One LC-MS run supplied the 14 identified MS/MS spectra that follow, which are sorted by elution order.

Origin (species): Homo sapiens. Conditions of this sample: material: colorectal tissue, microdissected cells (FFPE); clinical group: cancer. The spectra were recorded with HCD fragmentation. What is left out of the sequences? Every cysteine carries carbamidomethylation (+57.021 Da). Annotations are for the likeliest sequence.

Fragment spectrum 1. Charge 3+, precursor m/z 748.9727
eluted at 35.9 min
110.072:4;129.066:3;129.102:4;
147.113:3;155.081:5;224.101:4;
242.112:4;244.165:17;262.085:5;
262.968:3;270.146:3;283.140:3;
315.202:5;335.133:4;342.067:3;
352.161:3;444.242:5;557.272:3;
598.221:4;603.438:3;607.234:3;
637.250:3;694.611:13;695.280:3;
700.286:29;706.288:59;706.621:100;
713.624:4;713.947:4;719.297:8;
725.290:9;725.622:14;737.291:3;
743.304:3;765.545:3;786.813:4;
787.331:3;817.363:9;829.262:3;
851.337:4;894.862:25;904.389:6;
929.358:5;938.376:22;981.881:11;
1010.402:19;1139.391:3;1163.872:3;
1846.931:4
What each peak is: 147.11 y1, 244.17 y2, 315.20 y3, 444.24 y4, 352.16 y7 2+, 817.36 y9, 904.39 y10, 786.81 y16 2+, 851.34 y17 2+, 894.86 y18 2+, 938.38 y19 2+, 981.88 y20 2+, 1010.40 y21 2+, 706.29 y22 3+, 725.29 y23 3+, 129.07 b2, 283.14 b4, 743.30 b16 2+, 129.10 y1-H2O, 929.36 y19-H2O 2+, 224.10 internal PGS-H2O, 242.11 internal PGS, 110.07 imm(H), 706.62 y22 3+ isotope, 725.62 y23 3+ isotope
Suggested sequence: AGPGSSSEEDEASHSGGSGDEAPK
Confidence: very high, 99%

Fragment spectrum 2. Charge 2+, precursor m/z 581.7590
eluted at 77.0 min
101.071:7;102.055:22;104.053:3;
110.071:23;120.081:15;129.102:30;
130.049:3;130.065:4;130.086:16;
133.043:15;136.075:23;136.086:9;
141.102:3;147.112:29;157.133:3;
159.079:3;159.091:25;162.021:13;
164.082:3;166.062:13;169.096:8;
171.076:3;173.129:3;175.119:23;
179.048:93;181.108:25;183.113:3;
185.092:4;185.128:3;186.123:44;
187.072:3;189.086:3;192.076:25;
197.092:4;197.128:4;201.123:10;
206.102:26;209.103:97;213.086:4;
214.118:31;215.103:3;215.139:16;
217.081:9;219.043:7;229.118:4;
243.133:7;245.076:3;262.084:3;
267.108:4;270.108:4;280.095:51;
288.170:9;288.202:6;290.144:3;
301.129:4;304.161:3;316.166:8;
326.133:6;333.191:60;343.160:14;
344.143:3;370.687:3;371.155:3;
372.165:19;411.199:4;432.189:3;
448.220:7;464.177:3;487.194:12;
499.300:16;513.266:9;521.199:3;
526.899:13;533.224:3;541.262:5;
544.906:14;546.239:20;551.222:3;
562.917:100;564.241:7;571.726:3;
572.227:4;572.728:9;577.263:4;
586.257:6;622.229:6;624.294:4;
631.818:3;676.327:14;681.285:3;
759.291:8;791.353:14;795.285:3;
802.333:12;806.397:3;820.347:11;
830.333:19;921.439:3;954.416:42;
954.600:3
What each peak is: 147.11 y1, 333.19 y2, 448.22 y3, 577.26 y4, 676.33 y5, 791.35 y6, 954.42 y7, 546.24 y8 2+, 209.10 b2, 372.17 b3, 487.19 b4, 586.26 b5, 830.33 b7, 129.10 y1-H2O, 130.09 y1-NH3, 316.17 y2-NH3, 181.11 a2, 802.33 a7, 326.13 internal DVE-H2O, 344.14 internal DVE, 102.06 imm(E), 110.07 imm(H), 136.08 imm(Y), 159.09 imm(W)
Suggested sequence: AHYDVEDWK
Confidence: very high, 99%

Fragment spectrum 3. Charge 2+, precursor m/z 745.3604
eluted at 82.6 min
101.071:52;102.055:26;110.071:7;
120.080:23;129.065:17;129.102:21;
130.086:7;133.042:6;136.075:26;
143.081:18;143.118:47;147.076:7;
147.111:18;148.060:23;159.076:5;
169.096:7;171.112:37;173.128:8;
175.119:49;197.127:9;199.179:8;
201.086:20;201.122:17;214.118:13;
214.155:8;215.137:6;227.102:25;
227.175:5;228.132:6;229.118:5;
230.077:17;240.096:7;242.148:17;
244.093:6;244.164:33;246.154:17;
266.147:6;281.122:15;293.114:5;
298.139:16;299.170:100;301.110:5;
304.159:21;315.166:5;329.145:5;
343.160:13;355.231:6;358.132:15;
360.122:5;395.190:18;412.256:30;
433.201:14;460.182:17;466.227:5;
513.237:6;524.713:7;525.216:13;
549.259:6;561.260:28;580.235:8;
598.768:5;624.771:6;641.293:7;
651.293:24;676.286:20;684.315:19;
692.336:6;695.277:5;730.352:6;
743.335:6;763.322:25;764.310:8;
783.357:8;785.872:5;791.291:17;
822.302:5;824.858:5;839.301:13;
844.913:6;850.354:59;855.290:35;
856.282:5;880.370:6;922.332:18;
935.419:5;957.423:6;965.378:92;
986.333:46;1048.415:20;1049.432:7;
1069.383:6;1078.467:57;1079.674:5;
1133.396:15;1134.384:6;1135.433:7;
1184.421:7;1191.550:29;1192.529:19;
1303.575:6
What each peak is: 175.12 y1, 304.16 y2, 433.20 y3, 561.26 y4, 676.29 y5, 763.32 y6, 850.35 y7, 965.38 y8, 1078.47 y9, 1191.55 y10, 171.11 b2, 299.17 b3, 412.26 b4, 651.29 y11-H2O 2+, 143.12 a2, 355.23 internal QLL, 101.07 imm(Q), 102.06 imm(E)
Suggested sequence: AVQLLDSSN[+0.9840]QEER
Confidence: high, 95%

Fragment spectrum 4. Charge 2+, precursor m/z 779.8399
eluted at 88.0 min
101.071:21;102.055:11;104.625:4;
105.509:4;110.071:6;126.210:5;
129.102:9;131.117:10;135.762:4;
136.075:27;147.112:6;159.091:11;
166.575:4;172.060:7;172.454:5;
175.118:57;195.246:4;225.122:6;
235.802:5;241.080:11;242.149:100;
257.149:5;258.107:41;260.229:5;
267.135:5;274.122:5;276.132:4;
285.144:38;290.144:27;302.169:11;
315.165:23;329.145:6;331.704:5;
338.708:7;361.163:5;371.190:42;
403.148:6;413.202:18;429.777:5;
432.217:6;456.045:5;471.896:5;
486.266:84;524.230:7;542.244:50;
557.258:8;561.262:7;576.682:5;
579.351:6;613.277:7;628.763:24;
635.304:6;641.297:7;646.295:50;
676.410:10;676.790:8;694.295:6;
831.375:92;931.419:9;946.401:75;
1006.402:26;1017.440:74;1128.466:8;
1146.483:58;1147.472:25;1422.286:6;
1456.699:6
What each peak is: 175.12 y1, 290.14 y2, 486.27 y4, 646.30 y5, 831.38 y7, 946.40 y8, 1017.44 y9, 1146.48 y10, 172.06 b1, 285.14 b2, 413.20 b3, 542.24 b4, 613.28 b5, 1128.47 y10-H2O, 628.76 y11-H2O 2+, 267.14 b2-H2O, 524.23 b4-H2O, 257.15 a2, 242.15 internal LQ, 258.11 internal QE, 329.15 internal QEA, 371.19 internal LQE, 101.07 imm(Q), 102.06 imm(E)
Suggested sequence: [+42.0106]-ELQEADGQCPVDR
Confidence: very high, 99%

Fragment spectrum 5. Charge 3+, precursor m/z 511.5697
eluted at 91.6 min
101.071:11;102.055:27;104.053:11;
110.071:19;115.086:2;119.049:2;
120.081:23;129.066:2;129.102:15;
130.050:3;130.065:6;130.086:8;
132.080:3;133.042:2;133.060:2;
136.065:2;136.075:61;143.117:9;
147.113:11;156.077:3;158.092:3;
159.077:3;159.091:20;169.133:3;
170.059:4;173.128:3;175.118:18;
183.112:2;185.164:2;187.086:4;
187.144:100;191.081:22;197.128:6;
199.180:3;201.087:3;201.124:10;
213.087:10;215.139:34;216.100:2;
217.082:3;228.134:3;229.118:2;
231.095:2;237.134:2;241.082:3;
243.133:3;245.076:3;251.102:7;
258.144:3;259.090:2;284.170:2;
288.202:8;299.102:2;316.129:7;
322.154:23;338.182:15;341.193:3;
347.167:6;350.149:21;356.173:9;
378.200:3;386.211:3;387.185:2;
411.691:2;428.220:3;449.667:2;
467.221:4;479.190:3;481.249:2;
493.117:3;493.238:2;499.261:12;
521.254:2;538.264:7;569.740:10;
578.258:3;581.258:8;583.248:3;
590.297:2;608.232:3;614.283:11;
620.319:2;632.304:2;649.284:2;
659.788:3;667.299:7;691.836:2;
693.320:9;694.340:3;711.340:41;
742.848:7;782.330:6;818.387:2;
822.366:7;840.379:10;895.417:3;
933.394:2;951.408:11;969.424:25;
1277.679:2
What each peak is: 147.11 y1, 284.17 y2, 341.19 y3, 428.22 y4, 499.26 y5, 614.28 y6, 711.34 y7, 356.17 y7 2+, 840.38 y8, 969.42 y9, 578.26 y10 2+, 659.79 y11 2+, 215.14 b2, 378.20 b3, 693.32 b5, 822.37 b6, 129.10 y1-H2O, 130.09 y1-NH3, 481.25 y5-H2O, 347.17 y7-H2O 2+, 411.69 y8-H2O 2+, 951.41 y9-H2O, 569.74 y10-NH3 2+, 197.13 b2-H2O, 187.14 a2, 159.08 internal AS, 213.09 internal PD, 231.10 internal EE-CO, 241.08 internal EE-H2O, 259.09 internal EE, 316.13 internal WE, 322.15 internal YW-CO, 350.15 internal YW, 479.19 internal YWE, 608.23 internal YWEE, 102.06 imm(E), 110.07 imm(H), 136.08 imm(Y), 159.09 imm(W)
Suggested sequence: TLYWEEPDASGHK
Confidence: very high, 99%

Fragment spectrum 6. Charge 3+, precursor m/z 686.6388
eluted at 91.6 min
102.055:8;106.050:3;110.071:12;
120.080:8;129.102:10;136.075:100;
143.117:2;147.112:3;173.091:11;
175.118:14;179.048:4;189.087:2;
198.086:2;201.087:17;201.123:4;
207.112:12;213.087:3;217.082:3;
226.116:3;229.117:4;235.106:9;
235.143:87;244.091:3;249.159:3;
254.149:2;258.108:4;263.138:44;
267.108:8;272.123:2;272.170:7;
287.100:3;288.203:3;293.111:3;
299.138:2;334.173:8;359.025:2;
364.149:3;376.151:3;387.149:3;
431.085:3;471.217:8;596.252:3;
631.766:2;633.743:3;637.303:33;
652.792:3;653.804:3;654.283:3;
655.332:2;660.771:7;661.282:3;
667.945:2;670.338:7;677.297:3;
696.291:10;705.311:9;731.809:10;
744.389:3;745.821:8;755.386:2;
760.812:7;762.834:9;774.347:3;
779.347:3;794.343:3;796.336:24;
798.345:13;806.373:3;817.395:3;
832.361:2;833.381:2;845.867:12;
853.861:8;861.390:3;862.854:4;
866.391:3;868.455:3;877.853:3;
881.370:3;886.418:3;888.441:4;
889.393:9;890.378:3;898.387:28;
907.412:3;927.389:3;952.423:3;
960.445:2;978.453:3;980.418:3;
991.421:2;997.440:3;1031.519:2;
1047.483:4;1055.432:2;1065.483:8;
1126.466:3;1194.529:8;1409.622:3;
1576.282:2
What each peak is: 106.05 y1, 471.22 y4, 655.33 y6, 907.41 y8, 978.45 y9, 1065.48 y10, 1194.53 y11, 1409.62 y13, 705.31 y13 2+, 762.83 y14 2+, 798.35 y15 2+, 862.85 y16 2+, 898.39 y17 2+, 263.14 b2, 334.17 b3, 794.34 b15 2+, 927.39 b17 2+, 960.45 y9-H2O, 1047.48 y10-H2O, 652.79 y12-H2O 2+, 889.39 y17-H2O 2+, 853.86 b16-H2O 2+, 235.14 a2, 173.09 internal AE-CO, 189.09 internal ES-CO, 201.09 internal AE, 201.12 internal EV-CO, 207.11 internal YA-CO, 217.08 internal ES, 229.12 internal EV, 235.11 internal YA, 258.11 internal QE, 267.11 internal HE, 272.12 internal AEA, 364.15 internal YAE, 387.15 internal AEAD, 102.06 imm(E), 110.07 imm(H), 136.08 imm(Y)
Suggested sequence: VYAEADSQESADHLAHEVS
Confidence: very high, 99%

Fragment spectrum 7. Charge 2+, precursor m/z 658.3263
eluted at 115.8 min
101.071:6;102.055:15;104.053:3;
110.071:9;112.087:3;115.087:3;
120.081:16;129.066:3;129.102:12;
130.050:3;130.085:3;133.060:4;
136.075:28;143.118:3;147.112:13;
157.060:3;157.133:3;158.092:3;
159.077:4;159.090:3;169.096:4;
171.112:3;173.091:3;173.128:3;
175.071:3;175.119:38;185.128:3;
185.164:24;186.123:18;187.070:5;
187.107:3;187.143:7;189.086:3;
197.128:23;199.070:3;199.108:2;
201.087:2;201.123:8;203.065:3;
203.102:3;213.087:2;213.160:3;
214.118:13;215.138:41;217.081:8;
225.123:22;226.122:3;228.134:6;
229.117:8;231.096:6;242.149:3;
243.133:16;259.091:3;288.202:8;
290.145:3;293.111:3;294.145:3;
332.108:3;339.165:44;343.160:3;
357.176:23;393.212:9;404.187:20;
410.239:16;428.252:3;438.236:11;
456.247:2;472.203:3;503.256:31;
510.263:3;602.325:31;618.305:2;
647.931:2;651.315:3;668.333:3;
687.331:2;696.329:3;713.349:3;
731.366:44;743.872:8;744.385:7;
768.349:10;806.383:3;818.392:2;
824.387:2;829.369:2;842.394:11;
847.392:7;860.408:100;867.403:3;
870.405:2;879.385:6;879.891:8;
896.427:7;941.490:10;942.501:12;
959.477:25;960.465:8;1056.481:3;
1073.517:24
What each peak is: 175.12 y1, 290.15 y2, 404.19 y3, 503.26 y4, 602.33 y5, 731.37 y6, 860.41 y7, 959.48 y8, 1073.52 y9, 243.13 b2, 357.18 b3, 456.25 b4, 158.09 y1-NH3, 713.35 y6-H2O, 842.39 y7-H2O, 225.12 b2-H2O, 339.17 b3-H2O, 438.24 b4-H2O, 102.06 a1, 215.14 a2, 428.25 a4, 186.12 internal NV-CO, 201.12 internal VE-CO, 214.12 internal NV, 228.13 internal LN, 229.12 internal VE, 231.10 internal EE-CO, 259.09 internal EE, 343.16 internal NVE, 472.20 internal NVEE, 112.09 imm(R-NH3)
Suggested sequence: ELNVEEVVNDR
Confidence: very high, 99%

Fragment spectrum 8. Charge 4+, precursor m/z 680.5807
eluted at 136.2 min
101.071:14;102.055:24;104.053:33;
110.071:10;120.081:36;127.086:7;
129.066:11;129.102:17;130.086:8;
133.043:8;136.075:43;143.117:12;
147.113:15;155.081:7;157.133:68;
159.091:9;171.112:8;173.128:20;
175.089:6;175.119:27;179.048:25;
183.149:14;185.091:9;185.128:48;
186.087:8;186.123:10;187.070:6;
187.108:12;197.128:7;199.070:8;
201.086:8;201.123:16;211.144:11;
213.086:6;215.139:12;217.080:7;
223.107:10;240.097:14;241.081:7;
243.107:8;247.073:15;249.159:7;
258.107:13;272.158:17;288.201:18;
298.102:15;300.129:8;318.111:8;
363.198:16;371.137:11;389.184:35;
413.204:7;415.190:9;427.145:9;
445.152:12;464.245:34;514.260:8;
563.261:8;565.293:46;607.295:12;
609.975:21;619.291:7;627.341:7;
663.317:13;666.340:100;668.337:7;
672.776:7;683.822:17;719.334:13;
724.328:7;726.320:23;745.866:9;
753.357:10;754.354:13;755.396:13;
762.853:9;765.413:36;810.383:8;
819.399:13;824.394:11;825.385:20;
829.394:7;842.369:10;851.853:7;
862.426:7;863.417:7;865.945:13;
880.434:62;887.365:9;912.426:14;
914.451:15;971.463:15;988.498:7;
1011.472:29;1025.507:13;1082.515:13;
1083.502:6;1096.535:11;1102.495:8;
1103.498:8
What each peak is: 175.12 y1, 363.20 y3, 464.25 y4, 565.29 y5, 666.34 y6, 765.41 y7, 880.43 y8, 1011.47 y9, 1082.52 y10, 185.13 b2, 272.16 b3, 1096.54 b10, 819.40 b16 2+, 862.43 y8-H2O, 863.42 y8-NH3, 971.46 y19-NH3 2+, 745.87 b15-H2O 2+, 157.13 a2, 143.12 internal LG-CO, 171.11 internal LG, 173.13 internal LS-CO, 185.09 internal SP, 186.09 internal GQ, 201.09 internal EA, 201.12 internal LS, 240.10 internal QE-H2O, 243.11 internal GGQ, 247.07 internal MD, 258.11 internal QE, 300.13 internal GGGQ, 318.11 internal AMD, 726.32 internal PNYDHV, 101.07 imm(Q), 102.06 imm(E), 104.05 imm(M), 110.07 imm(H), 136.08 imm(Y)
Suggested sequence: ALSPNYDHVVLGGGQEAMDVTTTSTR
Confidence: high, 90%

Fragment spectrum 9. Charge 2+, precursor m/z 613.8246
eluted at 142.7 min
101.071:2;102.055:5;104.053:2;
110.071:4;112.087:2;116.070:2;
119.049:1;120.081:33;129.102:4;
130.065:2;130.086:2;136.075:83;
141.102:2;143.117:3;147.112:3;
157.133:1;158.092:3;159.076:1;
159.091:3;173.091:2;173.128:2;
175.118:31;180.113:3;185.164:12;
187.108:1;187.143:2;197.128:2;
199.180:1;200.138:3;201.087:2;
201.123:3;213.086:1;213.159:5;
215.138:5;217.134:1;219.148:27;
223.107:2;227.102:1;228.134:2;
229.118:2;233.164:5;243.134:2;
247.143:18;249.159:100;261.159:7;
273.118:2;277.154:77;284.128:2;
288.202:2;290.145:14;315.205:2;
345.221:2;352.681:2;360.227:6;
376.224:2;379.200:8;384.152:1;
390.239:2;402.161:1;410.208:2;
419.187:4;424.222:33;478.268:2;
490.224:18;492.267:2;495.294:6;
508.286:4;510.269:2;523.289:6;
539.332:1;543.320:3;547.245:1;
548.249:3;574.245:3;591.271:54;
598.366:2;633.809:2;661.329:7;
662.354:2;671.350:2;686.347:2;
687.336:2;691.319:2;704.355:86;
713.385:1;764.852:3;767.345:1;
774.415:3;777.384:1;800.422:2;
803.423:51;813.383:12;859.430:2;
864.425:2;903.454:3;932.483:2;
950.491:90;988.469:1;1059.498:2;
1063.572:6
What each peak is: 175.12 y1, 290.15 y2, 419.19 y3, 490.22 y4, 591.27 y5, 704.36 y6, 352.68 y6 2+, 803.42 y7, 950.49 y8, 1063.57 y9, 277.15 b2, 424.22 b3, 523.29 b4, 158.09 y1-NH3, 273.12 y2-NH3, 402.16 y3-NH3, 574.25 y5-NH3, 686.35 y6-H2O, 932.48 y8-H2O, 249.16 a2, 495.29 a4, 173.09 internal TA, 185.16 internal VI-CO, 187.14 internal IT-CO, 197.13 internal IT-H2O, 201.09 internal AE, 213.16 internal VI, 215.14 internal IT, 219.15 internal FV-CO, 233.16 internal LF-CO, 247.14 internal FV, 261.16 internal LF, 360.23 internal LFV, 102.06 imm(E), 112.09 imm(R-NH3), 120.08 imm(F), 136.08 imm(Y)
Suggested sequence: YLFVITAEDR
Confidence: very high, 99%

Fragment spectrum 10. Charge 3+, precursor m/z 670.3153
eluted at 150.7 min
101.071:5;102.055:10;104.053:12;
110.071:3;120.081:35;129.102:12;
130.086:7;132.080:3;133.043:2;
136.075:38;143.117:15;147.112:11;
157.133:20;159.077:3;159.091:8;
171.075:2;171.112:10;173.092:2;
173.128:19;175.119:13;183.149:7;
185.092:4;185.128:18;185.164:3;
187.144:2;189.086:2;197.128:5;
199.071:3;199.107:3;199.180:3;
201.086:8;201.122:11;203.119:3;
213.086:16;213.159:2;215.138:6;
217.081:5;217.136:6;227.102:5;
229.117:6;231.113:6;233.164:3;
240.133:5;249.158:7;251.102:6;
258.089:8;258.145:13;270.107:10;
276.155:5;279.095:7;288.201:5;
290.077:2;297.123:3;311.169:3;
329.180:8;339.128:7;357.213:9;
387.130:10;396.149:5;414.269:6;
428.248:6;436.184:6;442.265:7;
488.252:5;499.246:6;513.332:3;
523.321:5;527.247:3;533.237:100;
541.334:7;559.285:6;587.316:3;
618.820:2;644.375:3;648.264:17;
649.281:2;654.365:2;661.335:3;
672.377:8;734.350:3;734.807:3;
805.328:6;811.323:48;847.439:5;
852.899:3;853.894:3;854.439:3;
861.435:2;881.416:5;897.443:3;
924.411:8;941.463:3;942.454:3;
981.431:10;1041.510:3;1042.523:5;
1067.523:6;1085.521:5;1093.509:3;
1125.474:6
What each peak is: 147.11 y1, 276.16 y2, 436.18 y3, 533.24 y4, 648.26 y5, 811.32 y6, 924.41 y7, 981.43 y8, 1125.47 y10, 734.81 y13 2+, 185.13 b2, 329.18 b4, 442.27 b5, 541.33 b6, 672.38 b7, 941.46 b10, 1085.52 b12, 129.10 y1-H2O, 130.09 y1-NH3, 258.15 y2-H2O, 311.17 b4-H2O, 523.32 b6-H2O, 654.37 b7-H2O, 1067.52 b12-H2O, 157.13 a2, 414.27 a5, 644.38 a7, 143.12 internal GI-CO, 159.08 internal AS, 171.11 internal GI, 185.09 internal PD-CO, 185.16 internal IV-CO, 203.12 internal VM-CO, 213.09 internal PD, 213.16 internal IV, 231.11 internal VM, 251.10 internal YD-CO, 258.09 internal PC, 270.11 internal PDG, 279.10 internal YD, 290.08 internal CE, 357.21 internal SGIV, 387.13 internal PCE, 527.25 internal PDGSGI, 102.06 imm(E), 104.05 imm(M), 133.04 imm(C(cam)), 136.08 imm(Y)
Suggested sequence: LASGIVMPDGSGIYDPCEK
Confidence: very high, 99%

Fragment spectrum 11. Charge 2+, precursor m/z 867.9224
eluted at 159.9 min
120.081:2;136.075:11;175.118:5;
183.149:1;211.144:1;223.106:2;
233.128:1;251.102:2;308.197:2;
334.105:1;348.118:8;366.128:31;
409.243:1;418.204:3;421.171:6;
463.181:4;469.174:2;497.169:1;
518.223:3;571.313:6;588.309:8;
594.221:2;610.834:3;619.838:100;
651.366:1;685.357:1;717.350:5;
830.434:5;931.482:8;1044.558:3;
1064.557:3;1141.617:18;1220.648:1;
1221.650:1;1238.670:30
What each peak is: 175.12 y1, 418.20 y3, 588.31 y5, 717.35 y6, 830.43 y7, 931.48 y8, 1044.56 y9, 1141.62 y10, 571.31 y10 2+, 1238.67 y11, 619.84 y11 2+, 685.36 y12 2+, 251.10 b2, 366.13 b3, 497.17 b4, 594.22 b5, 1220.65 y11-H2O, 1221.65 y11-NH3, 610.83 y11-H2O 2+, 348.12 b3-H2O, 223.11 a2, 469.17 a4, 183.15 internal PL-CO, 211.14 internal PL, 308.20 internal PPL, 334.11 internal SDM, 409.24 internal PPLT, 651.37 internal PPLTLE, 136.08 imm(Y)
Suggested sequence: YSDMPPLTLEGIQDR
Confidence: very high, 99%

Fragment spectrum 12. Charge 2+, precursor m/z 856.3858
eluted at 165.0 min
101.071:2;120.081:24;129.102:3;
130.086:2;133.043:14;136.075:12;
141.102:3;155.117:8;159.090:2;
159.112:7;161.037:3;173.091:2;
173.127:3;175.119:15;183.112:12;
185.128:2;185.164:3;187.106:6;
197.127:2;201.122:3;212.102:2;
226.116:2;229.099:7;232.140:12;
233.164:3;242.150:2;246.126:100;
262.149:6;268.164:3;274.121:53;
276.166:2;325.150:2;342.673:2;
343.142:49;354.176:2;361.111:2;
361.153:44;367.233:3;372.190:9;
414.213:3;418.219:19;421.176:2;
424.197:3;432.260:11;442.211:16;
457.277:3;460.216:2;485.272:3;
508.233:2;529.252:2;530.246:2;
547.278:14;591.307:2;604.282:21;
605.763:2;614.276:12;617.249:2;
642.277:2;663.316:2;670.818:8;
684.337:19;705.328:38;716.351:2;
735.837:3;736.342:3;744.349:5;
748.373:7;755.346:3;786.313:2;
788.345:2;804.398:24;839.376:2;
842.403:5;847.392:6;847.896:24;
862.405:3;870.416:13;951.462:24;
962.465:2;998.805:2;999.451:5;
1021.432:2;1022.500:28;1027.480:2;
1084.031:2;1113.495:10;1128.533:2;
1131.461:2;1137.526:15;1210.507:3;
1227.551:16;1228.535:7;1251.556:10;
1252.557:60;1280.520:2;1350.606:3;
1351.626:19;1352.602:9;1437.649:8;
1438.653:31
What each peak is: 175.12 y1, 232.14 y2, 418.22 y3, 604.28 y5, 705.33 y6, 804.40 y7, 951.46 y8, 1022.50 y9, 1137.53 y10, 1252.56 y11, 1351.63 y12, 1438.65 y13, 274.12 b2, 361.15 b3, 460.22 b4, 529.25 y4-H2O, 343.14 b3-H2O, 442.21 b4-H2O, 133.04 a1, 246.13 a2, 847.39 precursor-H2O 2+, 159.11 internal SV-CO, 173.13 internal LS-CO, 183.11 internal LS-H2O, 187.11 internal SV, 201.12 internal LS, 120.08 imm(F), 159.09 imm(W)
Suggested sequence: CLSVN[+0.9840]DAFVTGEWGR
Confidence: very high, 99%

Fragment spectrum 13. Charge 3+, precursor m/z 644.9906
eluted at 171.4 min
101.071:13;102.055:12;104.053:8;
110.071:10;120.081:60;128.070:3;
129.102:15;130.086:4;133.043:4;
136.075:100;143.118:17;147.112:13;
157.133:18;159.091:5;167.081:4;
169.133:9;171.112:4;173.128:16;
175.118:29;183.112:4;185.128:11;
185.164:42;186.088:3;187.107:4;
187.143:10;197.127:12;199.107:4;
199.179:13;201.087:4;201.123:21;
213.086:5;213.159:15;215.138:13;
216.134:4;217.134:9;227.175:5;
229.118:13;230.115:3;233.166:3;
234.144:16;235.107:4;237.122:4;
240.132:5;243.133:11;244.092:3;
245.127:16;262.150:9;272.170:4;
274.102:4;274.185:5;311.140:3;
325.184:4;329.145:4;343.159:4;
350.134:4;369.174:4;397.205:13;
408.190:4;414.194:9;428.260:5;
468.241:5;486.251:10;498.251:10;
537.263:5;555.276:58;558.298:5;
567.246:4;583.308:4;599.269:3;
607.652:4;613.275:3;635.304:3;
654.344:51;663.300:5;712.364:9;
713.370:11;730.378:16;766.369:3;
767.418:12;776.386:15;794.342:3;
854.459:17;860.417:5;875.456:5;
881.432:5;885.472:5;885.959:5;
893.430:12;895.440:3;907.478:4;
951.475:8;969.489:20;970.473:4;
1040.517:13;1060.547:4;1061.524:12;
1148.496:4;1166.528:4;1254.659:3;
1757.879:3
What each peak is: 147.11 y1, 234.14 y2, 397.21 y3, 199.11 y3 2+, 498.25 y4, 555.28 y5, 654.34 y6, 767.42 y7, 854.46 y8, 969.49 y9, 1040.52 y10, 213.16 b2, 486.25 b5, 583.31 b6, 730.38 b7, 893.43 b8, 1166.53 b11, 129.10 y1-H2O, 130.09 y1-NH3, 216.13 y2-H2O, 537.26 y5-H2O, 951.48 y9-H2O, 766.37 y14-NH3 2+, 468.24 b5-H2O, 712.36 b7-H2O, 185.16 a2, 173.13 internal SL-CO, 183.11 internal SL-H2O, 201.12 internal SL, 217.13 internal PF-CO, 235.11 internal YA, 245.13 internal PF, 274.10 internal GDT, 311.14 internal FY, 350.13 internal YAD, 408.19 internal PFY, 120.08 imm(F), 136.08 imm(Y)
Suggested sequence: LVGDTPFYADSLVGTYSK
Confidence: very high, 99%

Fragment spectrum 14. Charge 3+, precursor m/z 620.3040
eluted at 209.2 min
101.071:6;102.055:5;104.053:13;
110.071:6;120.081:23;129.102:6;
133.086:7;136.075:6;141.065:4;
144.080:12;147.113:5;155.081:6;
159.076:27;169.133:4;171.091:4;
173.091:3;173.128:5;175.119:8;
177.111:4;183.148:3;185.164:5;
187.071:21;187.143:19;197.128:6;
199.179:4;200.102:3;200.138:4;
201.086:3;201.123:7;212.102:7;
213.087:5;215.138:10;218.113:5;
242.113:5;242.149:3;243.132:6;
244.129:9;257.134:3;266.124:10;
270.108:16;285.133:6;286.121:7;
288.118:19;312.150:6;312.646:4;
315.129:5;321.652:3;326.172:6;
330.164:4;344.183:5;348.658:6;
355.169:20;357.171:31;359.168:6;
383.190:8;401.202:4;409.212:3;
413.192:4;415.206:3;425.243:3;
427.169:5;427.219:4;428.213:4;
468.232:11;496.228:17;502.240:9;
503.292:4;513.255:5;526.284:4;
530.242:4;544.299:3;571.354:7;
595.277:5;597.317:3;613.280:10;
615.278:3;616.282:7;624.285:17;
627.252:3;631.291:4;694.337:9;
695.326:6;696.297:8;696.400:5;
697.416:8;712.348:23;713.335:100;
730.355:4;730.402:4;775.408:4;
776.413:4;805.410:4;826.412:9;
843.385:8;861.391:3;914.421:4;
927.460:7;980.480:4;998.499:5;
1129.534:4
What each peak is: 218.11 y2, 355.17 y3, 502.24 y4, 616.28 y5, 713.34 y6, 357.17 y6 2+, 826.41 y7, 927.46 y8, 998.50 y9, 1129.53 y10, 187.07 b2, 288.12 b3, 401.20 b4, 530.24 b5, 631.29 b6, 730.36 b7, 861.39 b8, 200.10 y2-H2O, 201.09 y2-NH3, 696.30 y6-NH3, 348.66 y6-NH3 2+, 980.48 y9-H2O, 270.11 b3-H2O, 383.19 b4-H2O, 613.28 b6-H2O, 712.35 b7-H2O, 843.39 b8-H2O, 914.42 b9-H2O, 159.08 a2, 155.08 internal AT-H2O, 173.09 internal AT, 173.13 internal TV-CO, 187.14 internal TL-CO, 197.13 internal TL-H2O, 201.12 internal TV, 212.10 internal PN, 215.14 internal TL, 243.13 internal LE, 266.12 internal HQ, 285.13 internal FH, 326.17 internal TLE-H2O, 330.16 internal ETV, 344.18 internal TLE, 359.17 internal PNF, 413.19 internal FHQ, 496.23 internal PNFH, 624.29 internal PNFHQ, 101.07 imm(Q), 102.06 imm(E), 104.05 imm(M), 110.07 imm(H), 120.08 imm(F)
Suggested sequence: DATLETVMATLPNFHQA
Confidence: very high, 99%